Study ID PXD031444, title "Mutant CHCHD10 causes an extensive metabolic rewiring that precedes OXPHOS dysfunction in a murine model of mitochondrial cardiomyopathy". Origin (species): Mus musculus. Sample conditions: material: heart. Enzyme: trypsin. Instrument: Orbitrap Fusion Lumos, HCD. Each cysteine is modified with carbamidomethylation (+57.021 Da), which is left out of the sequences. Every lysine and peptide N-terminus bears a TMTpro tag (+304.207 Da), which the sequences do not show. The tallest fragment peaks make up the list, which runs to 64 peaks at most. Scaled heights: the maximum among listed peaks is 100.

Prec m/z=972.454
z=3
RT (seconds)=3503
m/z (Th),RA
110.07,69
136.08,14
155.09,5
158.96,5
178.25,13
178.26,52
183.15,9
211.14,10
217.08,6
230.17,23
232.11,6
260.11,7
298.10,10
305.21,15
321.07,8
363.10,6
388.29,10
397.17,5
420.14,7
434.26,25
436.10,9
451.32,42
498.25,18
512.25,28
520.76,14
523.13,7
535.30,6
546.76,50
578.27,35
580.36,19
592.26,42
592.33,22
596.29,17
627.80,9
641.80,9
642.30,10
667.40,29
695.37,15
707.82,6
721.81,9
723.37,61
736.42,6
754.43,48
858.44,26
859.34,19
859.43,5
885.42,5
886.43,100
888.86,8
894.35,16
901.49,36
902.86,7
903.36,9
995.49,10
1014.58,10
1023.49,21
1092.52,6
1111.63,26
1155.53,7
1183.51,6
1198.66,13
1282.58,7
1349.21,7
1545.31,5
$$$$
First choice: ETGMYHCVCCDSPLFSSEK
Confidence: 99%
Modifications: only the fixed ones
Explained intensity: 73%
Bonds covered: 17 of 18
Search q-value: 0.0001
From protein: Methionine-R-sulfoxide reductase B2, mitochondrial (Msrb2, Q78J03)
Location: 77-95
Stretches of unproven order: C10-D11
Peak annotations: 110.07 is immonium H | 136.08 is immonium Y | 183.15 is int(PL-28) | 211.14 is int(PL) | 217.08 is int(SE) | 232.11 is int(CV-28) | 260.11 is int(CV) | 298.10 is int(HC) | 305.21 is tag ion | 321.07 is int(CC) | 363.10 is int(CDS) | 397.17 is int(HCV) | 420.14 is int(CVC) | 434.26 is b1 | 436.10 is int(CCD) | 451.32 is y1 | 512.25 is b6^2 | 523.13 is int(CCDS) | 535.30 is b2 | 580.36 is y2 | 592.26 is b7^2 | 592.33 is b3 | 641.80 is b8^2 | 642.30 is b8^2 M+1 | 667.40 is y3 | 695.37 is a4 | 721.81 is b9^2 | 723.37 is b4 | 736.42 is y4-18 | 754.43 is y4 | 858.44 is a5 | 859.34 is b11^2 | 886.43 is b5 | 901.49 is y5 | 902.86 is b12^2 | 903.36 is b12^2 M+1 | 995.49 is a6 | 1014.58 is y6 | 1023.49 is b6 | 1111.63 is y7 | 1155.53 is a7 | 1183.51 is b7 | 1198.66 is y8 | 1282.58 is b8